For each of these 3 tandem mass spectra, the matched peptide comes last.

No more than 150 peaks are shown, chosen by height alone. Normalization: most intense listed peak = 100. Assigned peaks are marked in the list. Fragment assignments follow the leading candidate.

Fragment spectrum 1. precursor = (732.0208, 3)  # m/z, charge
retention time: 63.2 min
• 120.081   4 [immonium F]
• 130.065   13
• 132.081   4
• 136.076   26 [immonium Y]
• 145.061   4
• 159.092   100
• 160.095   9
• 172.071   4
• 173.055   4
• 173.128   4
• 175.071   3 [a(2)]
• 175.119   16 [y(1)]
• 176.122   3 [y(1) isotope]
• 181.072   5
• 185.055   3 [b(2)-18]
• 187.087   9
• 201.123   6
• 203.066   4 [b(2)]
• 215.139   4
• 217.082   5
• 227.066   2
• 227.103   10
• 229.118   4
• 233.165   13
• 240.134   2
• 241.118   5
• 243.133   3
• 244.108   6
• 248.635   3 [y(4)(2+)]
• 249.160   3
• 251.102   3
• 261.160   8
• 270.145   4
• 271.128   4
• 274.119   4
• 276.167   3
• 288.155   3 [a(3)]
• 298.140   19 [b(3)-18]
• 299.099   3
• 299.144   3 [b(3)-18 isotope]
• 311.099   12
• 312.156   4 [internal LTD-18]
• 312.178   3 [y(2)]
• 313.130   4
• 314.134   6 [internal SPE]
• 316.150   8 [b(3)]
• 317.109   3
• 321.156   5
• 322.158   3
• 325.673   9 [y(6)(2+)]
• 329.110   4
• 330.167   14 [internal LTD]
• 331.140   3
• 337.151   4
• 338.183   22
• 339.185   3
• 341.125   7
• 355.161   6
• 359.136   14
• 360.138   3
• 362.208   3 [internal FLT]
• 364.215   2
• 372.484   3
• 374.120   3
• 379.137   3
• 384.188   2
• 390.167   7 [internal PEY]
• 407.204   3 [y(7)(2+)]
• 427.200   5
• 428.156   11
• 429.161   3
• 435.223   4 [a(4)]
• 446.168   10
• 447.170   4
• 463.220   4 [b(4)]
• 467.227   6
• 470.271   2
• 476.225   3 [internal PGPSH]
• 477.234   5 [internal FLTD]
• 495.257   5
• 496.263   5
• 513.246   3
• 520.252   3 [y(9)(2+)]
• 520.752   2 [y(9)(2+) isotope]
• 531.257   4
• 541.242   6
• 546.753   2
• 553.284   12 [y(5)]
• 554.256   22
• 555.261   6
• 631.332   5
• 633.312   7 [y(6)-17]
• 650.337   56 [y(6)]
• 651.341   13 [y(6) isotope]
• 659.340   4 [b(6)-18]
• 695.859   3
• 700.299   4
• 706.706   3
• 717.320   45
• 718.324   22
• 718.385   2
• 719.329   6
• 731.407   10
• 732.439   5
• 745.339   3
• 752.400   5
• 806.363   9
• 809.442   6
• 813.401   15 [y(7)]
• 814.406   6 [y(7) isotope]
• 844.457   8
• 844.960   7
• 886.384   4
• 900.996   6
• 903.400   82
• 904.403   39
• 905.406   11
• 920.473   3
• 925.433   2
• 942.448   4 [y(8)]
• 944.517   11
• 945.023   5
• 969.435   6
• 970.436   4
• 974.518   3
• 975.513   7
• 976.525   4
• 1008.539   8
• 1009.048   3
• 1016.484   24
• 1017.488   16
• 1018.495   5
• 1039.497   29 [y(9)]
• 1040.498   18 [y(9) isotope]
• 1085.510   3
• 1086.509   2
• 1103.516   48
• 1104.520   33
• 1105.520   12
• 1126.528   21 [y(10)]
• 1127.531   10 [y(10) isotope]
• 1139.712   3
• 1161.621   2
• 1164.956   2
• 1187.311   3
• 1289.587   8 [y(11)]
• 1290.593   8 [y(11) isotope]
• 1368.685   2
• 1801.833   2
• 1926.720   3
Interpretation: N(deam)SLFLTDLYSPEYPGPSHR (0.99)
Molecular formula: C100H144N24O32
Mass error: +1.2 ppm
Explained intensity: 28%
Source protein: Septin-7 (SEPTIN7, Q16181)

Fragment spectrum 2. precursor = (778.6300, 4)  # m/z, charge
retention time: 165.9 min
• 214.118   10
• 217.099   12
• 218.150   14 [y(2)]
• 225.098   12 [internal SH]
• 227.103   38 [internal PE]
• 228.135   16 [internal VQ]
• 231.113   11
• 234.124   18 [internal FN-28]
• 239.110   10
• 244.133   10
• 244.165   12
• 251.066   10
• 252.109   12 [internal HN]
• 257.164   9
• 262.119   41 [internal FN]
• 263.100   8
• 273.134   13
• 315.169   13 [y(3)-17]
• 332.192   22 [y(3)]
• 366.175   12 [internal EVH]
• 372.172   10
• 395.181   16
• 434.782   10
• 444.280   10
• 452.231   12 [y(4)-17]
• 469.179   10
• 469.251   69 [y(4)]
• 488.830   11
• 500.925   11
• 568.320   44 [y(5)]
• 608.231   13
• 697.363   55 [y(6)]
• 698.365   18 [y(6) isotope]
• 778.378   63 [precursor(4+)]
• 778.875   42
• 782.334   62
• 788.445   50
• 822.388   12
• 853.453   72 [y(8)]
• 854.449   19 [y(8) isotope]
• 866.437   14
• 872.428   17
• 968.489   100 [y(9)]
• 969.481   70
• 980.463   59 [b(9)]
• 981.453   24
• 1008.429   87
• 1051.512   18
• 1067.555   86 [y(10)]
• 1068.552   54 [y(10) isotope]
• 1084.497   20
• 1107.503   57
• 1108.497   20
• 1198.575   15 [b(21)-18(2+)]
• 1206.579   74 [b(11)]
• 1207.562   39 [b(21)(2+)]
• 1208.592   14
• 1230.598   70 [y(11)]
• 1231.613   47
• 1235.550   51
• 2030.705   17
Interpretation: VVVDVSHEDPEVQFNWYVDGVEVHNAK via the M+1 peak (0.85)
Molecular formula: C140H204N36O45
Explained intensity: 56%
Source protein: Immunoglobulin heavy constant gamma 2 (IGHG2, P01859)

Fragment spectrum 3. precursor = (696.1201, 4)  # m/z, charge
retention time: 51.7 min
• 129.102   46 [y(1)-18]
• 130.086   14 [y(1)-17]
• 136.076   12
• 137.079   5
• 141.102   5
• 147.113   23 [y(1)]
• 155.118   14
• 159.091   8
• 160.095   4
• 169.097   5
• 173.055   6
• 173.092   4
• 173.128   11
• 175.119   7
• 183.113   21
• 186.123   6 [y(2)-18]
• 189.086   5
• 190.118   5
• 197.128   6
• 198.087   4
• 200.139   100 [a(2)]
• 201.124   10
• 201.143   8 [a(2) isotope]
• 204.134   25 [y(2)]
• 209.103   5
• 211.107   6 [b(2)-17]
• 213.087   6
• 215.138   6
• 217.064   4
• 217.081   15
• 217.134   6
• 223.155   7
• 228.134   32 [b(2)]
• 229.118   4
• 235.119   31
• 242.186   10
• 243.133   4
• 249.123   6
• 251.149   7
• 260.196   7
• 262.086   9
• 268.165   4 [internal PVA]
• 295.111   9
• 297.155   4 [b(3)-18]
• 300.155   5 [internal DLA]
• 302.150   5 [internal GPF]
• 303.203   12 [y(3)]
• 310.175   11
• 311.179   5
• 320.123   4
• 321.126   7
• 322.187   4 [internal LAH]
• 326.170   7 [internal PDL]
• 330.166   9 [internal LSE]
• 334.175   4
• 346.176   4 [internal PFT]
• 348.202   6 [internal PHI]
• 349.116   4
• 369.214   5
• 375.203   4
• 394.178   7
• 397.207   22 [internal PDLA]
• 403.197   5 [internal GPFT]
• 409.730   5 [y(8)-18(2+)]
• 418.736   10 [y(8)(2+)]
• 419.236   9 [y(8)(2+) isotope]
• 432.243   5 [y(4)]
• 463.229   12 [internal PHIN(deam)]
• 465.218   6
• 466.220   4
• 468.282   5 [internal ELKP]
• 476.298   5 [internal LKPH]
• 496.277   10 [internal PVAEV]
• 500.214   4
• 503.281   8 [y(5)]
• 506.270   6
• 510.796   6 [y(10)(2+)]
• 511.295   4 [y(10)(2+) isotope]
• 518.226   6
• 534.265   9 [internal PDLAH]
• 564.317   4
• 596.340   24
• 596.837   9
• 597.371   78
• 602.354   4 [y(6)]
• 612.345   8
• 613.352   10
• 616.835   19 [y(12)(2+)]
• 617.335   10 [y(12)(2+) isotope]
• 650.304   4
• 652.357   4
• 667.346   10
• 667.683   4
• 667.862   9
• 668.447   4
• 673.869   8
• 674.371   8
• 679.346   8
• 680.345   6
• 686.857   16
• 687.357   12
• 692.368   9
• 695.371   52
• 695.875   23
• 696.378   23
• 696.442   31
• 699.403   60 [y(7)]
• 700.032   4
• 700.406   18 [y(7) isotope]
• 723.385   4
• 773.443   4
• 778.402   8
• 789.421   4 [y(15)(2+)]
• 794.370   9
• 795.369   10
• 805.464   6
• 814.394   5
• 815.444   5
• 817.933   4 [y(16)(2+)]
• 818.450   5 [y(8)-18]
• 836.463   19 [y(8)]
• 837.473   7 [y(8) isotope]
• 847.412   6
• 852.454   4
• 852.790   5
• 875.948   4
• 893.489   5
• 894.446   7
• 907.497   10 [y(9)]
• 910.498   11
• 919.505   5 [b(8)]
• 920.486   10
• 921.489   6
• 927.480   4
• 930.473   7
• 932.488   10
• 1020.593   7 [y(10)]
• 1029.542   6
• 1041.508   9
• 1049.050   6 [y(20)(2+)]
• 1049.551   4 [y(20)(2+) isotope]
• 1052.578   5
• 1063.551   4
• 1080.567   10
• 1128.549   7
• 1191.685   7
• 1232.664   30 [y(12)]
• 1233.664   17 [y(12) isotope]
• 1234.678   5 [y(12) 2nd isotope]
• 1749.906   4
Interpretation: NLSELKPHIN(deam)GPFTPDLAHPVAEVGK (0.99)
Molecular formula: C126H197N33O38
Mass error: +0.6 ppm
Explained intensity: 43%
Source protein: Aconitate hydratase, mitochondrial (ACO2, Q99798)
Likely interfering peptide: SLPAIHVEGLDIK, charge 2, m/z 696.40; its peaks: 201.12 -> b(2), 260.20 -> y(2), 369.21 -> b(4), 674.37 -> y(6), 773.44 -> y(7), 910.50 -> y(8)

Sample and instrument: In terms of species, the sample is from Homo sapiens. The fragmentation method was HCD.